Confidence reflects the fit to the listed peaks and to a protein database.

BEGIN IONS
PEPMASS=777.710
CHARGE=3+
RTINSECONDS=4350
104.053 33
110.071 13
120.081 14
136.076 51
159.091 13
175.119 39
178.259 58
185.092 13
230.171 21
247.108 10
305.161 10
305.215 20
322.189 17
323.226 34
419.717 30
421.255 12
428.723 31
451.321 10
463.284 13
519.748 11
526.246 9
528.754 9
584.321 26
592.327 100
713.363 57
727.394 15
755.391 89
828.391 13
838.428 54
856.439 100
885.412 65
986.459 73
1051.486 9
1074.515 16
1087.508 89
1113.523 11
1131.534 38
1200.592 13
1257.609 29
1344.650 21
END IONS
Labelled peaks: 856.439 = b5, 592.327 = b3, 1087.508 = y9, 755.391 = b4, 986.459 = y8, 885.412 = y7, 713.363 = y5, 838.428 = b5-H2O, 136.076 = imm Y, 175.119 = y1, 1131.534 = b8, 104.053 = imm M, 1257.609 = y11, 584.321 = y4, 1344.650 = y12, 305.215 = intact tag, 322.189 = y2, 1074.515 = b7, 727.394 = a4, 120.081 = imm F, 463.284 = b2, 1200.592 = y10, 828.391 = y6, 421.255 = y3, 1113.523 = b8-H2O, 305.161 = y2-NH3
Best hit: (+304.21)-GTEYTMSGLTTGDEYVFR
Chance of being right: 0.99
Modifications: a TMTpro tag on the N-terminus
Calculated monoisotopic mass: 2330.1061 Da
Bonds covered: 16 of 17
Protein match: Titin (Ttn, A2ASS6)
Position in protein: 27928-27945

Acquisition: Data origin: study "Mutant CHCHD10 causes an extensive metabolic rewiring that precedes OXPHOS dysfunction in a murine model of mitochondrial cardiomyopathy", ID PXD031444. The specimen is from Mus musculus. Recorded for this sample: material: heart. For digestion, trypsin was used. The mass spectrometer used was Orbitrap Fusion Lumos, with HCD as the fragmentation method.